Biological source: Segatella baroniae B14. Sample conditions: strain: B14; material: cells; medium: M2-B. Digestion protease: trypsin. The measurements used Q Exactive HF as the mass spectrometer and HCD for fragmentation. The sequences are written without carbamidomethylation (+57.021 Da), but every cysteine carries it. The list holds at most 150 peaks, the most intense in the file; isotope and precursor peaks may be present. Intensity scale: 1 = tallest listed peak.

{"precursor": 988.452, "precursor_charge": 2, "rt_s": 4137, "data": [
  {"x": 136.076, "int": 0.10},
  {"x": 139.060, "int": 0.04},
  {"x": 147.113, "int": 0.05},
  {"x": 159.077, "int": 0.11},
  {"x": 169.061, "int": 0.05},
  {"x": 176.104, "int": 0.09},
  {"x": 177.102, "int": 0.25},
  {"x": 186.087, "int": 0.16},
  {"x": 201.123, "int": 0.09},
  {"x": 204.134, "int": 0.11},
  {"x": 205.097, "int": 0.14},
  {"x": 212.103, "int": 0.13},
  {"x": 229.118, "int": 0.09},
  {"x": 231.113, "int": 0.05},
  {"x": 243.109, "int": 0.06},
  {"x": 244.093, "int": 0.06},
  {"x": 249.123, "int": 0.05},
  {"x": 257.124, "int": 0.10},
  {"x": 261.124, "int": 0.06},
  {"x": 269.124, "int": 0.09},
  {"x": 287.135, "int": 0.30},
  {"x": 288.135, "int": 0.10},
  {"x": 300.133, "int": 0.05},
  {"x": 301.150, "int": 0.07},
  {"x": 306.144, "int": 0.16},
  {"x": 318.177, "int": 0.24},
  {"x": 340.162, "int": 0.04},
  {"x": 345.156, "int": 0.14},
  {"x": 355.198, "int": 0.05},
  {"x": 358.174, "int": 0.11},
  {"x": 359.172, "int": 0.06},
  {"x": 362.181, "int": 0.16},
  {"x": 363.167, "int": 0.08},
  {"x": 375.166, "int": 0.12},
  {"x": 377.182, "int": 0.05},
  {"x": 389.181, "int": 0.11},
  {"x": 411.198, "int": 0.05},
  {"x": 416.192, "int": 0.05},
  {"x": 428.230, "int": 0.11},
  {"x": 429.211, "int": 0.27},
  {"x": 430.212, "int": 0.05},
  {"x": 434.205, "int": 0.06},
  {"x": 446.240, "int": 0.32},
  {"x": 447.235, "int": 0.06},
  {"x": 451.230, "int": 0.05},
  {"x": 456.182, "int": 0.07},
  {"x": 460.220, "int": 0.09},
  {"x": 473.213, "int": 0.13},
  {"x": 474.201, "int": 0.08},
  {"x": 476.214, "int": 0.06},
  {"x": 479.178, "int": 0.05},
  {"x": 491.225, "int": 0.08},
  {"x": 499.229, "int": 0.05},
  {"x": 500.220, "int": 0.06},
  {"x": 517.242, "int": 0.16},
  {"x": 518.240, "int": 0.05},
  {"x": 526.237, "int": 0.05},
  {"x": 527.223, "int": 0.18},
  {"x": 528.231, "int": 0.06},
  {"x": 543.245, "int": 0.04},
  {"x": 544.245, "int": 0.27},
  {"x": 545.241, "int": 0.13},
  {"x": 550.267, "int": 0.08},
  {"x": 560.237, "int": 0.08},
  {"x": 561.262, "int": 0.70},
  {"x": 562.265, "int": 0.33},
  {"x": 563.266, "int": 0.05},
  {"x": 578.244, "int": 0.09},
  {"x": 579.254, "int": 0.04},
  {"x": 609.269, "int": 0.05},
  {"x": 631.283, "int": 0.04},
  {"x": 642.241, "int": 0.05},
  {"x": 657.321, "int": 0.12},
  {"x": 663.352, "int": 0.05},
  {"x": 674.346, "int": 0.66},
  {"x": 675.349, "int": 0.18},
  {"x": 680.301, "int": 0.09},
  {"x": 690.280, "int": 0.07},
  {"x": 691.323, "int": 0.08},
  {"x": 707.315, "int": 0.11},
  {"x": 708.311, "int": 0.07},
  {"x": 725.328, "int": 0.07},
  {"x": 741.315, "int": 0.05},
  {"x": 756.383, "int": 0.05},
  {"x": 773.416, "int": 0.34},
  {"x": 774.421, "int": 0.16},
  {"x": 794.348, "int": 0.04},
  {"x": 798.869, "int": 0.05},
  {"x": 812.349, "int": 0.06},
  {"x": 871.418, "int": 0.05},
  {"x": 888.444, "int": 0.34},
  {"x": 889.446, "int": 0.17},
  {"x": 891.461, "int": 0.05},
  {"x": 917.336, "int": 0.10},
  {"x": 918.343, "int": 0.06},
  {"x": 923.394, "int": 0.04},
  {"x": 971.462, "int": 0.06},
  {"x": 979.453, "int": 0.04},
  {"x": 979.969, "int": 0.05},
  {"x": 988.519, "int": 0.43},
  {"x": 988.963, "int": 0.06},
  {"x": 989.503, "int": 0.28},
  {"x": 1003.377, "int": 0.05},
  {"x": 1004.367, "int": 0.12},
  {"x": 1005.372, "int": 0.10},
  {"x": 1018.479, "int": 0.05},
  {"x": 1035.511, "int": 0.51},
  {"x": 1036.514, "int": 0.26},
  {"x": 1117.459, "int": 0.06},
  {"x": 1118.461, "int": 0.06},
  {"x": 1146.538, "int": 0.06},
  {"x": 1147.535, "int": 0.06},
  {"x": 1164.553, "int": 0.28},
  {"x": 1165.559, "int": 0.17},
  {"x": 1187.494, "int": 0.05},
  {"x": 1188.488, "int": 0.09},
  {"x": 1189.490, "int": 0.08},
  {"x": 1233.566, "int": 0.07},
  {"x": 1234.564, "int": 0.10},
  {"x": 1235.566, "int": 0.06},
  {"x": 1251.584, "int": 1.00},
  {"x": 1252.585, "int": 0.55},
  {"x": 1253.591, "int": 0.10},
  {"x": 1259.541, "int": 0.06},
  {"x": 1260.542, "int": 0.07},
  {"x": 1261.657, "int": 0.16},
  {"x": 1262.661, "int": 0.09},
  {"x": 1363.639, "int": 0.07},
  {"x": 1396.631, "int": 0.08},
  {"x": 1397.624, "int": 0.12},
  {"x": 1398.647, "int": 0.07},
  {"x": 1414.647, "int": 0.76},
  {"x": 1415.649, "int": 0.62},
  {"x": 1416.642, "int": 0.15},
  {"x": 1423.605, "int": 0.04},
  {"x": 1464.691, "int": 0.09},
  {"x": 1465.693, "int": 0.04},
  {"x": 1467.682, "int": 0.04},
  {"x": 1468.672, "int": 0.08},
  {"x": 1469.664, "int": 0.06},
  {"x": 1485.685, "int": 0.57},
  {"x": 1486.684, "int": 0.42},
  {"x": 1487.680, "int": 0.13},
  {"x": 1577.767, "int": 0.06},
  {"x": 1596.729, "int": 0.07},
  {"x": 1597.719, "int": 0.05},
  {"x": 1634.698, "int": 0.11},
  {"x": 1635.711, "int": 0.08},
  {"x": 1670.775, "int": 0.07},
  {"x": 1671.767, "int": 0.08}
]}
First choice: GFTGQAYSEFDVLDQNGK - 99%
Modified residues: none
Chemical formula: C87H126N22O31
Calculated monoisotopic mass: 1974.8959 Da
Share of listed intensity explained: 71%
Cleavages seen: 16 of 17
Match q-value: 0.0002
Measured neutral mass: 1974.889 Da
Peak annotations:
  136.08 imm. Y
  147.11 y1
  159.08 internal-TG
  177.10 a2
  186.09 internal-GQ
  201.12 internal-LD-CO
  204.13 y2
  205.10 b2
  229.12 internal-LD
  231.11 internal-FT-H2O
  243.11 internal-QN
  244.09 internal-DQ
  249.12 internal-FT
  257.12 internal-GQA
  269.12 internal-TGQ-H2O
  287.14 internal-TGQ
  288.14 b3-H2O
  301.15 y3-NH3
  306.14 b3
  318.18 y3
  345.16 b4-H2O
  358.17 internal-TGQA
  363.17 b4
  429.21 y4-NH3
  430.21 y4-NH3 M+1
  434.21 internal-FTGQ
  446.24 y4
  473.21 b5-H2O
  474.20 b5-NH3
  479.18 internal-SEFD
  491.23 b5
  544.25 b6-H2O
  545.24 b6-NH3
  561.26 y5
  562.27 y5 M+1
  563.27 y5 M+2
  657.32 y6-NH3
  674.35 y6
  675.35 y6 M+1
  707.32 b7-H2O
  725.33 b7
  756.38 y7-NH3
  773.42 y7
  774.42 y7 M+1
  794.35 b8-H2O
  798.87 y14-NH3^2
  812.35 b8
  871.42 y8-NH3
  888.44 y8
  889.45 y8 M+1
  923.39 b9-H2O
  979.45 precursor-H2O^2
  1018.48 y9-NH3
  1035.51 y9
  1036.51 y9 M+1
  1146.54 y10-H2O
  1147.54 y10-NH3
  1164.55 y10
  1165.56 y10 M+1
  1233.57 y11-H2O
  1234.56 y11-NH3
  1235.57 y11-NH3 M+1
  1251.58 y11
  1252.59 y11 M+1
  1253.59 y11 M+2
  1396.63 y12-H2O
  1397.62 y12-H2O M+1
  1414.65 y12
  1415.65 y12 M+1
  1416.64 y12 M+2
  1467.68 y13-H2O
  1485.69 y13
  1486.68 y13 M+1
  1487.68 y13 M+2
  1596.73 y14-NH3
  1597.72 y14-NH3 M+1
  1670.78 y15
  1671.77 y15 M+1